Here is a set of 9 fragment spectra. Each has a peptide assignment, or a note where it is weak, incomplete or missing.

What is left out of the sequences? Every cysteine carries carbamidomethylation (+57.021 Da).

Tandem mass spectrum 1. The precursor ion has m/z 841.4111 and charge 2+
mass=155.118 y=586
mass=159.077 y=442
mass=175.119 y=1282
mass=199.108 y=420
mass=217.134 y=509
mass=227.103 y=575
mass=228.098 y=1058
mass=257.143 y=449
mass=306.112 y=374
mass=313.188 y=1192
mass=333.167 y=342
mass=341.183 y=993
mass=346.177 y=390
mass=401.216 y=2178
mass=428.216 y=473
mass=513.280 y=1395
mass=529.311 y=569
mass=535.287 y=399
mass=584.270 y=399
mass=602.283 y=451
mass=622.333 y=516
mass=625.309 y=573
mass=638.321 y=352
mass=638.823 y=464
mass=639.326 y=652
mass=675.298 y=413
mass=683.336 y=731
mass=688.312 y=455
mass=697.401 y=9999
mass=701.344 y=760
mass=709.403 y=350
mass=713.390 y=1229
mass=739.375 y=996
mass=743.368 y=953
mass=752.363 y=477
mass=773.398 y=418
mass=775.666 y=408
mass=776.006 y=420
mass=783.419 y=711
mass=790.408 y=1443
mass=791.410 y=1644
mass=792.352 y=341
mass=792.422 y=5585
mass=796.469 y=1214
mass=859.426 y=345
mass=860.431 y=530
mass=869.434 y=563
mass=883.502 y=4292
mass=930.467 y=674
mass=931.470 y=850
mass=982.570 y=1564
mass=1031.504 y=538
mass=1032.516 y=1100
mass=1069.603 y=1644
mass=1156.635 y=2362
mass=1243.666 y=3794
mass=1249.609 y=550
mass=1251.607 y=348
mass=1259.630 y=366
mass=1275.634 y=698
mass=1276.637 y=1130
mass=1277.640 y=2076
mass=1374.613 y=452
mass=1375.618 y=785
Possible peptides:
- TGS[Phospho]ISSSVSVPAKPER (fairly confident, 95%)
Share of listed intensity explained: 59%
Fragment matches:
y1 +R	175.119
y3 +PE	401.216
y4 +K	529.311
y6 +PA	697.401
y7 +V	796.469
y8 +S	883.502
y9 +V	982.570
y10 +S	1069.603
y11 +S	1156.635
y12 +S	1243.666
y12++	622.333
b2 +TG	159.077
y14-H3PO4++	713.390
b3-H3PO4	228.098
b4-H3PO4	341.183
b5-H3PO4	428.216
b7-H3PO4	602.283
b8-H3PO4	701.344
precursor-H3PO4++	792.422
int PE-CO	199.108
int PE	227.103

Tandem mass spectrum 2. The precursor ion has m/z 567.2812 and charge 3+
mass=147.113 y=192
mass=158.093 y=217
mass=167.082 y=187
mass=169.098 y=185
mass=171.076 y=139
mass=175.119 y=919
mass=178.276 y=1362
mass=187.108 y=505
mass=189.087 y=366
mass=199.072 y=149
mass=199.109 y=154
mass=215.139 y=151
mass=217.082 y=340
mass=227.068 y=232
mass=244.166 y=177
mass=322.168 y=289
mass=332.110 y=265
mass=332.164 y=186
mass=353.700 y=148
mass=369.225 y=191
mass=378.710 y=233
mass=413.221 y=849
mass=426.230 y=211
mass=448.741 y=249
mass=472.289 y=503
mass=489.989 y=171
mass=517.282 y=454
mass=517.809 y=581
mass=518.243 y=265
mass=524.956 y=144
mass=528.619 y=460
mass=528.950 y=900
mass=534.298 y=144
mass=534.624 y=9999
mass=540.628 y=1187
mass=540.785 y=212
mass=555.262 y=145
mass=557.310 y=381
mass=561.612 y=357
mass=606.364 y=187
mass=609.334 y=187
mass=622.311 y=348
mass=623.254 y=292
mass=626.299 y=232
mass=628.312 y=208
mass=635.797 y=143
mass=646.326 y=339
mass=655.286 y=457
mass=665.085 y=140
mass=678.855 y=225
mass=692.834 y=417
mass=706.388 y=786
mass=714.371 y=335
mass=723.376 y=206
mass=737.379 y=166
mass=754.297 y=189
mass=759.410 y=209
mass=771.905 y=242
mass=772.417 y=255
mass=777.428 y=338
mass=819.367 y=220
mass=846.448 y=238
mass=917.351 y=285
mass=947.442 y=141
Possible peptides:
- RESNRLS[Phospho]APSYLAR (confident, 99%)
Share of listed intensity explained: 58%
Fragment matches:
y1 +R	175.119
y5	609.334
y6 +P	706.388
y6++	353.700
y7 +A	777.428
b5++	322.168
b6++ +L	378.710
y1-NH3	158.093
y7-H2O	759.410
y8-H3PO4	846.448
y13-H3PO4++	723.376
b5-NH3	626.299
b7-H3PO4++	413.221
b8-H3PO4++	448.741
b10-H3PO4++	540.785
b11-H3PO4++	622.311
b12-H3PO4++	678.855
b13-H3PO4++	714.371
precursor-H3PO4+++	534.624
precursor-NH3+++	561.612
int AP	169.098
int ES-CO	189.087
int ES-H2O	199.072
int ES	217.082

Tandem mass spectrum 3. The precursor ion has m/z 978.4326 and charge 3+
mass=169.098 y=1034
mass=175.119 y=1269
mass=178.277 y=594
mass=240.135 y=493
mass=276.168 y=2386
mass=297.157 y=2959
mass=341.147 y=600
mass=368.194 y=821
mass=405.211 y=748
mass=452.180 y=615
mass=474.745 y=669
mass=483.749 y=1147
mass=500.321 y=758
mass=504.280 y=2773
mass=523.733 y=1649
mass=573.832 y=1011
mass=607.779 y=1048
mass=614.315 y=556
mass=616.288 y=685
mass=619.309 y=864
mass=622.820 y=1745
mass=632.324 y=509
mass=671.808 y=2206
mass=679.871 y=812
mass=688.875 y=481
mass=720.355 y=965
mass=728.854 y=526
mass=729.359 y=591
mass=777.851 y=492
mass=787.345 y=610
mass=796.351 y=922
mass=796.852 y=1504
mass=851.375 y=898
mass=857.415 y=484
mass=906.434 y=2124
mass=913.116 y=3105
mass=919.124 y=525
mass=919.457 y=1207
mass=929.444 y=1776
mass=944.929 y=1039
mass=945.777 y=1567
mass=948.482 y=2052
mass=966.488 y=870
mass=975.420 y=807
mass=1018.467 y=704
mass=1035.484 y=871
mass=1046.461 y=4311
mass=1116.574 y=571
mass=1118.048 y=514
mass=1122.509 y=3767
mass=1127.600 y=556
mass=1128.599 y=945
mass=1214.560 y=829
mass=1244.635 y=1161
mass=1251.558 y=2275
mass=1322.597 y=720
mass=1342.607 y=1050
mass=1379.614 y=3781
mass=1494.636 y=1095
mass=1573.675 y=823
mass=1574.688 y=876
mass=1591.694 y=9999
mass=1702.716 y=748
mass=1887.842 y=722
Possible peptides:
- KRRS[Phospho]S[Phospho]TVAPAQPDGAESEWTDVETR (tentative, 55%)
- KRRSS[Phospho]T[Phospho]VAPAQPDGAESEWTDVETR (doubtful, 20%)
- KRRS[Phospho]ST[Phospho]VAPAQPDGAESEWTDVETR (doubtful, 20%)
Same sequence; the site is what is uncertain.
Fragment matches (best match):
y1 +R	175.119
y2 +T	276.168
y3 +E	405.211
y4 +V	504.280
y5 +D	619.309
y6 +T	720.355
y7 +W	906.434
y8 +E	1035.484
y9 +S	1122.509
y10 +E	1251.558
y11 +A	1322.597
y12 +G	1379.614
y13 +D	1494.636
y14 +P	1591.694
y14++	796.351
y17 +PAQ	1887.842
b7	975.420
b8 +A	1046.461
b8++	523.733
b10 +PA	1214.560
b10++	607.779
b11 +Q	1342.607
b11++	671.808
b13++ +PD	777.851
y14-H2O	1573.675
y14-H2O++	787.345
y15-NH3	1702.716
y15-H2O++	851.375
b8-H3PO4	948.482
b8-H3PO4++	474.745
b10-H3PO4	1116.574
b11-H3PO4	1244.635
b11-H3PO4++	622.820
b13-H3PO4++	728.854
b16-H3PO4++	857.415
a8	1018.467
precursor-H3PO4+++	945.777
int AP	169.098
int APA	240.135
int PAQ	297.157
int QPD	341.147
int APAQ	368.194
b13-H3PO4++ 13C	729.359
y14++ 13C	796.852
y14-H2O 13C	1574.688

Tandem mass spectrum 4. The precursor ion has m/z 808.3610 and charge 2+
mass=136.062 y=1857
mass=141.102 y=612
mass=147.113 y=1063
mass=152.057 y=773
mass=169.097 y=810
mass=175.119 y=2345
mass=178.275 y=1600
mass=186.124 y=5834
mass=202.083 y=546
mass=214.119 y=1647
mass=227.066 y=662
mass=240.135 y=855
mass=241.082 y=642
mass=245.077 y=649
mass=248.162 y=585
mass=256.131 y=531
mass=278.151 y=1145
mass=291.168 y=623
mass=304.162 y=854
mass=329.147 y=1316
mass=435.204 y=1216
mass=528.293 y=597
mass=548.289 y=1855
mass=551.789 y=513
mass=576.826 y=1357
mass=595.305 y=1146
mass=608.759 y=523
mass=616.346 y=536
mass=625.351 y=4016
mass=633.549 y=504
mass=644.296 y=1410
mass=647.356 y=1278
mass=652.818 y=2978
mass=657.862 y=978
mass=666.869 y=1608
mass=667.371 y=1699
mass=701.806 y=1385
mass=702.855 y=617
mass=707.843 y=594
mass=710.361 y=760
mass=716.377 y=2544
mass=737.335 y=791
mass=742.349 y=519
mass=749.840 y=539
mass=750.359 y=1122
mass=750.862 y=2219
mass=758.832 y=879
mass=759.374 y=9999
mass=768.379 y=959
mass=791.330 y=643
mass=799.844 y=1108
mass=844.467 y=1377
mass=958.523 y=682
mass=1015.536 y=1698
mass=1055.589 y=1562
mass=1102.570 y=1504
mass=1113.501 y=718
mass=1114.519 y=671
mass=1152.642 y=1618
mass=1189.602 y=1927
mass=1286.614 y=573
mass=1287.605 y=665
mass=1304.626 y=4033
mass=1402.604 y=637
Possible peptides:
- NVDSSGNKS[Phospho]VLMER (confident, 99%)
Share of listed intensity explained: 55%
Fragment matches:
y1 +R	175.119
y2 +E	304.162
y3 +M	435.204
y4 +L	548.289
y5 +V	647.356
y11++	644.296
y12 +D	1402.604
y12++	701.806
b2 +NV	214.119
b3 +D	329.147
y6-H3PO4	716.377
y7-H3PO4	844.467
y8-H3PO4	958.523
y9-H3PO4	1015.536
y10-H3PO4	1102.570
y10-H3PO4++	551.789
y11-H3PO4	1189.602
y11-H3PO4++	595.305
y12-H3PO4	1304.626
y12-H3PO4++	652.818
a2	186.124
precursor-H3PO4++	759.374
precursor-NH3++	799.844

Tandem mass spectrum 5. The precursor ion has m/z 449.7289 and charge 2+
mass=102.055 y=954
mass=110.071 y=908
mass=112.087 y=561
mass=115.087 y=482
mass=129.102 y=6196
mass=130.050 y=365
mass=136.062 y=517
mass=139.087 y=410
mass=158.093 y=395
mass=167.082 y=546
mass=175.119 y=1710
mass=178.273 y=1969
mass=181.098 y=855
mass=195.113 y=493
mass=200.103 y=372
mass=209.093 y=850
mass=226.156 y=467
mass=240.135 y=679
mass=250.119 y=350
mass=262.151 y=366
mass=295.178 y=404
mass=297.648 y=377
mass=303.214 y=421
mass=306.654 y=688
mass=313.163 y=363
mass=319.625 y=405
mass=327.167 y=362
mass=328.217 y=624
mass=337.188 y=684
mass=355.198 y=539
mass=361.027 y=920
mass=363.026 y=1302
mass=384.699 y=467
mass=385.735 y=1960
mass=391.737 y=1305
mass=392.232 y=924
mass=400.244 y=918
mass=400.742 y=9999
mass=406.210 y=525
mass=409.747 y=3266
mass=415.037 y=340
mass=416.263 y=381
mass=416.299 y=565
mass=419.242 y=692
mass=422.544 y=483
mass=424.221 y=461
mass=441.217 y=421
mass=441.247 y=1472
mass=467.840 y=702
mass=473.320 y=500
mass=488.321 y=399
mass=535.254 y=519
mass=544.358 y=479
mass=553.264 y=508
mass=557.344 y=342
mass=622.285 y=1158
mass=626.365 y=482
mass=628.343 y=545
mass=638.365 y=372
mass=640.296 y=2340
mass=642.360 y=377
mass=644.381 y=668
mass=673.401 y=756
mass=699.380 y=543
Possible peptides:
- RSTLVS[Phospho]R (tentative, 55%)
- RS[Phospho]TLVSR (doubtful, 25%)
- RST[Phospho]LVSR (doubtful, 15%)
Same sequence; the site is what is uncertain.
Fragment matches (best match):
y1 +R	175.119
b5	557.344
y1-NH3	158.093
y6-H3PO4	644.381
b3-H2O	327.167
b4-NH3	441.247
b6-H3PO4	626.365
precursor-H3PO4++	400.742
precursor-NH3++	441.217
imm. R-NH3	112.087

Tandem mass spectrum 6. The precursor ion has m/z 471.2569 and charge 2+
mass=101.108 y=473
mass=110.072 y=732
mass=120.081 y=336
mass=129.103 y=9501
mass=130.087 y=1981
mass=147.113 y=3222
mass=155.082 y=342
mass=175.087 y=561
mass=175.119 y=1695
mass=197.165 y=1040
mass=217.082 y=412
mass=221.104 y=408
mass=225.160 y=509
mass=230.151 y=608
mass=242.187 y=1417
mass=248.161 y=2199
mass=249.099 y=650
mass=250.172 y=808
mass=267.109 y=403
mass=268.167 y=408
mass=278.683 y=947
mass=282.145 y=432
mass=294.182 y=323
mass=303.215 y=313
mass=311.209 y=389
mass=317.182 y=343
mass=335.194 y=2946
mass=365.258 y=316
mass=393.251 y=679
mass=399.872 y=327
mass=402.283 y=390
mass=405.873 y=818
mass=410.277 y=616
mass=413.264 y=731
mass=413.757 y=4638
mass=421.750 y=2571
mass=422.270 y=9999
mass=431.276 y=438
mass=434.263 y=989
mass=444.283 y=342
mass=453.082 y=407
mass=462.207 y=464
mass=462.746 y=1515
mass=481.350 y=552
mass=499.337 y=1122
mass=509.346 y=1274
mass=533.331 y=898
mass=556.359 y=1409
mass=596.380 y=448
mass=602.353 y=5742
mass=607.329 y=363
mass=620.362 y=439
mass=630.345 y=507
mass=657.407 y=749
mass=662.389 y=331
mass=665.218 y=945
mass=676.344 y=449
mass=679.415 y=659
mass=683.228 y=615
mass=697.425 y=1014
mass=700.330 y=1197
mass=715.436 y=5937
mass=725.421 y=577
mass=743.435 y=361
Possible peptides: none found

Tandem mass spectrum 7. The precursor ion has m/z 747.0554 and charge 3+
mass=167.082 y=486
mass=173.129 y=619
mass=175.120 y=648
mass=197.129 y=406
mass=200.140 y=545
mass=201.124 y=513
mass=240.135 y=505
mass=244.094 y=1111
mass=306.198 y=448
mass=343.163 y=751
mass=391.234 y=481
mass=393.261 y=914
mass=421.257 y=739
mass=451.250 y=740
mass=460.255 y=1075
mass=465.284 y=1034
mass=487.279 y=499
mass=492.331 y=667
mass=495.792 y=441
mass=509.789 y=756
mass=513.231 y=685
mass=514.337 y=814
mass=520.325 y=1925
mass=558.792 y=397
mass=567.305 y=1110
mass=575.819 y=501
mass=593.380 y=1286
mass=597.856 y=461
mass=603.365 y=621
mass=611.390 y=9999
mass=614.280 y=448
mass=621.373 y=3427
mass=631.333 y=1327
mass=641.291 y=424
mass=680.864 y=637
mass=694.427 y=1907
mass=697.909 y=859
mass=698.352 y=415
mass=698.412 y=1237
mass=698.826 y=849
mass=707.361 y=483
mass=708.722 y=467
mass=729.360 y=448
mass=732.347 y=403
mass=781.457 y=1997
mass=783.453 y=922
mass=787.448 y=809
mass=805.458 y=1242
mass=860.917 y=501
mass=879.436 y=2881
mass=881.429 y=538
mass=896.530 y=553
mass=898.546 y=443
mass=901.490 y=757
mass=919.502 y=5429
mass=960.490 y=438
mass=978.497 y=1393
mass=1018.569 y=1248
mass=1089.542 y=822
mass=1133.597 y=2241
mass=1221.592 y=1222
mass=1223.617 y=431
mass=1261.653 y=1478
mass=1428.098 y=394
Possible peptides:
- LGLHVTPSNVDQVST[Phospho]PPAAKK (confident, 98%)
Share of listed intensity explained: 82%
Fragment matches:
y5	514.337
y6 +P	611.390
y6++	306.198
y8 +ST[Phospho]	879.436
y9 +V	978.497
y11 +DQ	1221.592
b4	421.257
b5 +V	520.325
b6 +T	621.373
b8 +PS	805.458
b9 +N	919.502
b9++	460.255
b10 +V	1018.569
b10++	509.789
b11 +D	1133.597
b11++	567.305
b12 +Q	1261.653
b12++	631.333
b13++ +V	680.864
y7-H3PO4	694.427
y8-H3PO4	781.457
y8-H3PO4++	391.234
y9-H2O	960.490
y10-NH3	1089.542
b6-H2O	603.365
b8-H2O	787.448
b9-H2O	901.490
b9-H2O++	451.250
b11-NH3++	558.792
a4	393.261
a5	492.331
a6	593.380
int VT-CO	173.129
int AK	200.140
int VT	201.124
int PAA	240.135
int DQ	244.094
int VDQ	343.163
int PPAAK	465.284
int PSNVD	513.231
int PSNVDQ	641.291

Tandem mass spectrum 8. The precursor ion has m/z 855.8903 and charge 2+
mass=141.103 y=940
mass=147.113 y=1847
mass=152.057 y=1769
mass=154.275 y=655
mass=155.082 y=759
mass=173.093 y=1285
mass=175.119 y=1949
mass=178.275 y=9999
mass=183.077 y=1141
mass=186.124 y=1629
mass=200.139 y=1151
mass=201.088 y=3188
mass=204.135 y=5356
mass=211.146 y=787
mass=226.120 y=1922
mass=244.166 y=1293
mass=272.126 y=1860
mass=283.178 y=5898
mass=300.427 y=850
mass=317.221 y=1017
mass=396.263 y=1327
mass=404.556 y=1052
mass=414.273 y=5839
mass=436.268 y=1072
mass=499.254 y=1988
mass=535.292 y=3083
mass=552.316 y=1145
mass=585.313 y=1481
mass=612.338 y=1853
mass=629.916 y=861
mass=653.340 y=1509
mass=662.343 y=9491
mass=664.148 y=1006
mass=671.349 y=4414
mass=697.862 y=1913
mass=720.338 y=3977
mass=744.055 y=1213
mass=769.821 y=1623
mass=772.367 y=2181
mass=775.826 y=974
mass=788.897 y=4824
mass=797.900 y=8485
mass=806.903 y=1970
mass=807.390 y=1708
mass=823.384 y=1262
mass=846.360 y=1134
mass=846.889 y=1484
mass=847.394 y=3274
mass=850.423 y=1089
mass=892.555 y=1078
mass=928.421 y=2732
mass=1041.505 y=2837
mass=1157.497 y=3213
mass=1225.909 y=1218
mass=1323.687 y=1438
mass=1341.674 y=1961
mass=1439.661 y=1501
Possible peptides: unidentified

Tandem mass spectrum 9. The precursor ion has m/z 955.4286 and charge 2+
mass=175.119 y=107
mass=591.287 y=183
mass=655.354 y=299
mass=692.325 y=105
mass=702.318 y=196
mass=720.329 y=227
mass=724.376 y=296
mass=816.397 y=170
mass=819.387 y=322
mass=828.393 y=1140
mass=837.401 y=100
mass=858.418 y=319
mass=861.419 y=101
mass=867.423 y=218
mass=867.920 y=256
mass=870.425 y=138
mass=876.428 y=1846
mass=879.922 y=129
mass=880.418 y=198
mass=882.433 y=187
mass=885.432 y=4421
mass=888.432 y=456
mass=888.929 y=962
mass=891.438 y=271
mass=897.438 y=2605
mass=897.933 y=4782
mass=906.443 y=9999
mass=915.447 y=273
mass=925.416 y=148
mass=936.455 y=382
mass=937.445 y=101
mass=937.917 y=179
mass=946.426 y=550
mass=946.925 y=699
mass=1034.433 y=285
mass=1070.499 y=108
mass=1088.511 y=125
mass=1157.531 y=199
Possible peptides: none found

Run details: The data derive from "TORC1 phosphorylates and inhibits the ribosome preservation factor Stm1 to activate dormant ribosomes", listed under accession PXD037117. Species listed for the study: Saccharomyces cerevisiae and Homo sapiens. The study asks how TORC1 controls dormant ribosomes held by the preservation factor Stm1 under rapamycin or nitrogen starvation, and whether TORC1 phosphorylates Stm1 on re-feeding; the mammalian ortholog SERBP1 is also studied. Analysis was carried out on Orbitrap Fusion Lumos.